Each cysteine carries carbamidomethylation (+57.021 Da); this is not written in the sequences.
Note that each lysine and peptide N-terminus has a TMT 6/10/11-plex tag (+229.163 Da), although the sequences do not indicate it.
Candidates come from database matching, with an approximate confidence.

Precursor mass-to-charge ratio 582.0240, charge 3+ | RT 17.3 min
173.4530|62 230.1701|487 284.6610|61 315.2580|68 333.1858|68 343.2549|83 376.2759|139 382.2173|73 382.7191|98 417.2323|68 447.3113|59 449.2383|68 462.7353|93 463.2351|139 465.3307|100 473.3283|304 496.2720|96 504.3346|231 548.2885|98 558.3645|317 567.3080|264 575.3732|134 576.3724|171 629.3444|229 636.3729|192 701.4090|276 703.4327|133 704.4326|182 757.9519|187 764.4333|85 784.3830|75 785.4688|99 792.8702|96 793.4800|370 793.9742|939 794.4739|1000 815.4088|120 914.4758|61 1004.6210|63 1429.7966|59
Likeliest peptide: LGGGDGEVKPK
Assignment confidence: confident
Chemical formula: C69[13C]12H137N16[15N]3O22 | Monoisotopic mass: 1743.0499 Da | Share of listed intensity explained: 32% | Cleavages seen: 6 of 10 | Measured neutral mass: 1743.050 Da
Labelled peaks: 230.1701 [intact tag], 558.3645 [y6++], 473.3283 [y2], 701.4090 [y10++], 629.3444 [b5], 636.3729 [b9++], 376.2759 [y1], 815.4088 [b7], 465.3307 [y4++], 343.2549 [b1], 315.2580 [a1], 914.4758 [b8]

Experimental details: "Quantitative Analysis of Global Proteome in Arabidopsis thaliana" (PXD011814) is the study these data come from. The sample was prepared from Arabidopsis thaliana. The digestion used trypsin. For these measurements the instrument was Q Exactive and fragmentation was done by HCD.